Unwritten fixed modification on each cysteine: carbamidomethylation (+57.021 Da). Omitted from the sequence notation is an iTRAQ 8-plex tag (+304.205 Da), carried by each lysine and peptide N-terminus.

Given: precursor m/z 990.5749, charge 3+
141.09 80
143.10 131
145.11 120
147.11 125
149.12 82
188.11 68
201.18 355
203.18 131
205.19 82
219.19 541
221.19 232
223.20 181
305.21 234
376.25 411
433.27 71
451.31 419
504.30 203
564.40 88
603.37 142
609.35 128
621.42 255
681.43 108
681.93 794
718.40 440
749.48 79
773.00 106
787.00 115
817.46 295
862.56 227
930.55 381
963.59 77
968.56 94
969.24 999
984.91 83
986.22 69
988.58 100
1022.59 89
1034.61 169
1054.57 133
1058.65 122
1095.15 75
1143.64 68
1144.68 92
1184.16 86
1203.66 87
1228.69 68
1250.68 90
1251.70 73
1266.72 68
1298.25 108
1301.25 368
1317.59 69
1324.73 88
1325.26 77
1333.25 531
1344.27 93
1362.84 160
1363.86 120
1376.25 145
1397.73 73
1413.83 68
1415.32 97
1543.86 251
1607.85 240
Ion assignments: 451.31 y_1+ +K, 564.40 y_2+ +L, 621.42 y_3+ +G, 749.48 y_4+ +Q, 862.56 y_5+ +L, 1034.61 y_7+ +GD, 1250.68 y_9+ +SE, 1397.73 y_10+ +M[Oxidation], 1607.85 y_12+ +PI, 1184.16 y_16++, 376.25 b_1+ +A, 433.27 b_2+ +G, 504.30 b_3+ +A, 603.37 b_4+ +V, 718.40 b_5+ +D, 817.46 b_6+ +V, 930.55 b_7+ +I, 1362.84 b_8+ +K, 681.93 b_8++, 787.00 b_10++ +PI, 1054.57 b_15++, 1203.66 b_18++ +LQG, 1543.86 y_12-CH4SO+, 305.21 whole tag
Assignment: AGAVDVIKPIM[Oxidation]SEGDLQGLK, 99%
Mass error: -0.2 ppm
Matched intensity: 46%
Backbone bonds with an ion: 16 of 19
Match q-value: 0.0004
Order not shown by the fragments: P9-I10, S12-E13, G14-D15

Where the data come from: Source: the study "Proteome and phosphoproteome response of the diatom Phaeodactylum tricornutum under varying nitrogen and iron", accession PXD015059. Species sampled: Phaeodactylum tricornutum. Experimental condition: material: cells. Protease: trypsin. MS used: LTQ Orbitrap Velos.